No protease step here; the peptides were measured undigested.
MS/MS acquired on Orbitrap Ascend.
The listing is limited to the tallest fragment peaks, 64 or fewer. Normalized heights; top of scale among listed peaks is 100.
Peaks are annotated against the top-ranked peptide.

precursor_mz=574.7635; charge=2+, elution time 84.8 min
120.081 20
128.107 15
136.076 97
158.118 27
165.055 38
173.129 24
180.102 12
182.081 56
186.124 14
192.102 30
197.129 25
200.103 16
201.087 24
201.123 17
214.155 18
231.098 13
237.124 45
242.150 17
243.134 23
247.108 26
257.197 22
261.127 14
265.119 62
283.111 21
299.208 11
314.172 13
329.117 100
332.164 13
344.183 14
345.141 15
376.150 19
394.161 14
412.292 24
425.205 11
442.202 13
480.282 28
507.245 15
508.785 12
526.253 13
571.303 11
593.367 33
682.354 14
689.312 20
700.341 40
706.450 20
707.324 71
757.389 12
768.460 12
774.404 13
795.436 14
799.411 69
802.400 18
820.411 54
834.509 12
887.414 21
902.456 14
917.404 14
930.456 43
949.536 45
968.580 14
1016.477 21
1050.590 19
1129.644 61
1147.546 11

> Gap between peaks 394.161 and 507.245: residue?
The residue matching the gap of 113.084 is leucine or isoleucine (L/I), residue mass 113.084.

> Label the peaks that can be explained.
182.081: y1; 329.117: y2; 442.202: y3; 265.119: b2; 394.161: b3; 507.245: b4; 707.324: b6; 820.411: b7; 247.108: b2-H2O; 376.150: b3-H2O; 689.312: b6-H2O; 802.400: b7-H2O; 237.124: a2; 314.172: int. LEA; 332.164: int. AIM(ox); 344.183: int. TEL; 136.076: Y immonium

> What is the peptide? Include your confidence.
YTELEAIM(ox)Y, near certain, 99%
Likely interfering peptide: VTDGAILGKLY (2+), giving 201.123: b2; 480.282: y4; 593.367: y5; 706.450: y6; 834.509: y8; 949.536: y9; 968.580: b10; 1050.590: y10